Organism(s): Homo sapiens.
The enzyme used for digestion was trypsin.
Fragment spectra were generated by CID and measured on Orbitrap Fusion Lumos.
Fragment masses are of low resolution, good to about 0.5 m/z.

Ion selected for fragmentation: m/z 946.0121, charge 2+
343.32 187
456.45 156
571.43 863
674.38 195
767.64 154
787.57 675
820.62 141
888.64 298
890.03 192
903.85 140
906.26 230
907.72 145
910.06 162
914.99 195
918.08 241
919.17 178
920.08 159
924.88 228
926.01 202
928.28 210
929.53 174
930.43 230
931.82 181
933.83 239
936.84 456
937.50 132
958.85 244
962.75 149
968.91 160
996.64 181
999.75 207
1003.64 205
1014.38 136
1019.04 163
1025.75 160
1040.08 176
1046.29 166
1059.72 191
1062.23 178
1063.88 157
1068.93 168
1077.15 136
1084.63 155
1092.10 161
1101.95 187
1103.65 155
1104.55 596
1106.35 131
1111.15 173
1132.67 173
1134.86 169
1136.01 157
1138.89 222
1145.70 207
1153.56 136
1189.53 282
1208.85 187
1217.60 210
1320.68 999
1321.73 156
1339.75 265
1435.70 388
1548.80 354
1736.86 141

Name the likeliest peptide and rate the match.
* (+229.16)-LLDMGETDLMLAALR	99%

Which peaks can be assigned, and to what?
[(343.32, "b_1"), (456.45, "b_2"), (571.43, "b_3"), (674.38, "y_6"), (787.57, "y_7"), (936.84, "p-18^2"), (1003.64, "y_9"), (1104.55, "b_8"), (1132.67, "y_10"), (1189.53, "y_11"), (1217.60, "b_9"), (1320.68, "y_12"), (1321.73, "y_12 isotope"), (1435.70, "y_13"), (1548.80, "y_14")]

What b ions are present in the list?
b1, b2, b3, b8 and b9.